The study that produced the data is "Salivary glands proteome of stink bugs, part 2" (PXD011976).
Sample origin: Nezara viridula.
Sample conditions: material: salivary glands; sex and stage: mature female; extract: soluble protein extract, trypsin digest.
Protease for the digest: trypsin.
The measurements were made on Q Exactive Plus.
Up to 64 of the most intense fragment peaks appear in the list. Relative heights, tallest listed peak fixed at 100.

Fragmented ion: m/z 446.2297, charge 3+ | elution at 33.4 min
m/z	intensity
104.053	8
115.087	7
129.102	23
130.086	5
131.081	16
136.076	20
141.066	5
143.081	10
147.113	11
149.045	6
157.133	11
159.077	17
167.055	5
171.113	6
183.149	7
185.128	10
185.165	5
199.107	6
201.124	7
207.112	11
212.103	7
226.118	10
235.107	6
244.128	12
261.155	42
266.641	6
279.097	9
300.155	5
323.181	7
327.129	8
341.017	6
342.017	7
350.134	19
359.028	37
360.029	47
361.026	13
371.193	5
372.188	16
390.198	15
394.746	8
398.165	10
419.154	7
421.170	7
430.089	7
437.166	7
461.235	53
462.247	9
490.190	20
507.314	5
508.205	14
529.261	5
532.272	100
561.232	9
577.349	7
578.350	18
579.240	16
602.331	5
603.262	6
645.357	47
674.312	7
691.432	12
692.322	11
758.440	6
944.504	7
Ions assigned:
* 532.27 = y5
* 461.24 = y4
* 645.36 = y6
* 261.16 = y2
* 129.10 = y1-H2O
* 136.08 = imm Y
* 490.19 = b5-H2O
* 350.13 = internal AYD
* 159.08 = b2
* 579.24 = b6
* 372.19 = y3-H2O
* 131.08 = y2++
* 390.20 = y3
* 508.21 = b5
* 244.13 = y2-NH3
* 692.32 = b7
* 147.11 = y1
* 207.11 = internal AY-CO
* 157.13 = internal AL-CO
* 143.08 = internal AA
* 185.13 = internal AL
* 279.10 = internal YD
* 561.23 = b6-H2O
* 674.31 = b7-H2O
* 212.10 = b3-H2O
* 323.18 = y6++
* 421.17 = internal AYDA
* 944.50 = y9
* 115.09 = internal AA-CO
* 437.17 = internal SAYD
* 266.64 = y5++
* 235.11 = internal AY
* 758.44 = y7
* 141.07 = b2-H2O
* 130.09 = y1-NH3
* 300.16 = internal DAL
ID: ASAYDALLAAENK (confident)
PTMs: none
Elemental formula: C58H93N15O21
Intensity explained: 68%
Protein match: Staphylococcal nuclease domain-containing protein 1 (NEZAVI_LOCUS5186, A0A9P0EE14)
Location: 473-485
Protein's organism: Nezara viridula